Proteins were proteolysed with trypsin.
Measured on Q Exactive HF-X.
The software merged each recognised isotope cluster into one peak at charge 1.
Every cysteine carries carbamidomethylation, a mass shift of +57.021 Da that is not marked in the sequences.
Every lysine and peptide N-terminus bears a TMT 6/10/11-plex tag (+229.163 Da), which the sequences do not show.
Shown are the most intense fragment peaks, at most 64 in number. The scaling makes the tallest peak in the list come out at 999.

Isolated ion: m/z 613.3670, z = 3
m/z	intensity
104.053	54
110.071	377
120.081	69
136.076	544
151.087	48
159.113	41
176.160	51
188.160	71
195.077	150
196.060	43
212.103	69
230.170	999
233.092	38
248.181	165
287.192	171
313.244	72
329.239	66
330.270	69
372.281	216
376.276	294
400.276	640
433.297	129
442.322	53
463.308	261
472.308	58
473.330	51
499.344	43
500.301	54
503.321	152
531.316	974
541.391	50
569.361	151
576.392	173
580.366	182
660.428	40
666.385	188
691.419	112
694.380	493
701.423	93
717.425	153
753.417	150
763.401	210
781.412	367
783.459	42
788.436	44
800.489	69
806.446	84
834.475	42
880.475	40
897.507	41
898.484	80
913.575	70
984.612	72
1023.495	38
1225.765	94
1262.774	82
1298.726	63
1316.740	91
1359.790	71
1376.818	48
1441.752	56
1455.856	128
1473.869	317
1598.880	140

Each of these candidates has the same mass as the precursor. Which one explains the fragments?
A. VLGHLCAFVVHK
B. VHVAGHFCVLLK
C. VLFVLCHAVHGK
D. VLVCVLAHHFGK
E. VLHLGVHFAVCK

(D)

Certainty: 0.99
Ions assigned:
* 376.276 = y1 +K
* 433.297 = y2 +G
* 580.366 = y3 +F
* 717.425 = y4 +H
* 329.239 = b1 +V
* 442.322 = b2 +L
* 541.391 = b3 +V
* 701.423 = b4 +C
* 800.489 = b5 +V
* 913.575 = b6 +L
* 984.612 = b7 +A
* 110.071 = immonium H
* 120.081 = immonium F
* 230.170 = cleaved tag